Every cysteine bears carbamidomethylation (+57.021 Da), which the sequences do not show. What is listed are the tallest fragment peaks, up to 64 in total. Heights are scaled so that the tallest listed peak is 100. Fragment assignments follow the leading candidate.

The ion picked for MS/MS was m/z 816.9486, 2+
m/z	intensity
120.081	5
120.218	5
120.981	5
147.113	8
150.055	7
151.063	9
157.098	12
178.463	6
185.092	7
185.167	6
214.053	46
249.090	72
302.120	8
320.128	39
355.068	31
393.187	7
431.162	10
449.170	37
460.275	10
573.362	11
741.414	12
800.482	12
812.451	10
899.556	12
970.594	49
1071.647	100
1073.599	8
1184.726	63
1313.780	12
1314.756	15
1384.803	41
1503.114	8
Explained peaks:
- 147.113: y1
- 185.092: b2-CH4SO
- 249.090: b2
- 302.120: b3-H2O
- 320.128: b3
- 431.162: b4-H2O
- 449.170: b4
- 460.275: y4
- 573.362: y5
- 800.482: y7
- 899.556: y8
- 970.594: y9
- 1071.647: y10
- 1184.726: y11
- 1313.780: y12
- 1384.803: y13
Sequence: TM[+15.9949]AELTAVNILEALK (99%)
Modified residues: oxidation on M2
Elemental formula: C71H125N17O24S
Error: +1.4 ppm
Share of listed intensity explained: 72%
Order taken from the database: T1-M2, N9-I10, E12-L14

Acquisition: The study's record names Spodoptera frugiperda and Trichoplusia ni. Recorded for this sample: strain: High Five; material: cells; extract: tryptic peptides, high pH reversed-phase prefractionated; method: MaxQuant Andromeda peak list, HCD FTMS. The peptides result from digestion with trypsin. Where isotope peaks gave a fragment's charge, it was converted to its singly charged m/z.